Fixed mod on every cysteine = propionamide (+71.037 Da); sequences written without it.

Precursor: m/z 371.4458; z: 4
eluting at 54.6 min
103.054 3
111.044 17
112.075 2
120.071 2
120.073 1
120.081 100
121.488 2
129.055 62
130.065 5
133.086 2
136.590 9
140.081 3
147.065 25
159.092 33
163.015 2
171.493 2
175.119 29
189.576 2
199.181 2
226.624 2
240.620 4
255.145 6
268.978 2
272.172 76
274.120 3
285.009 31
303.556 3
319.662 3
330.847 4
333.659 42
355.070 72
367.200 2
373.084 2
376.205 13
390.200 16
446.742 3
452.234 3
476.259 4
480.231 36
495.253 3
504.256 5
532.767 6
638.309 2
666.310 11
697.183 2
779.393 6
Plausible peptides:
- RGEHWLLDGFPR 99%
Monoisotopic mass: 1481.7528 Da
Share of listed intensity explained: 59%
Bonds covered: 8 of 11
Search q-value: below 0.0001
Protein match: Adenylate kinase 4, mitochondrial (AK4, Q0VCP1)
Position in protein: 81-92
Observed mass: 1481.754 Da
Residues the ladder does not order: R1-H4
Assigned peaks: [(120.081, "immonium F"), (136.590, "y2++"), (159.092, "immonium W"), (175.119, "y1"), (240.620, "b4++"), (255.145, "y2-NH3"), (272.172, "y2"), (333.659, "b5++"), (390.200, "b6++"), (446.742, "b7++"), (452.234, "a4"), (476.259, "y4"), (480.231, "b4"), (495.253, "b8-H2O++"), (504.256, "b8++"), (532.767, "b9++"), (666.310, "b5"), (779.393, "b6")]

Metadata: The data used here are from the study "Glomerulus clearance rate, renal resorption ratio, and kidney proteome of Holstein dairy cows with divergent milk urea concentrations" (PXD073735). Organism: Bos taurus. Sample conditions: strain: German Holstein; material: kidney cortex and medulla; medium: total mixed ration, 15% crude protein. The sample was digested using trypsin. Spectrometer: Q Exactive HF.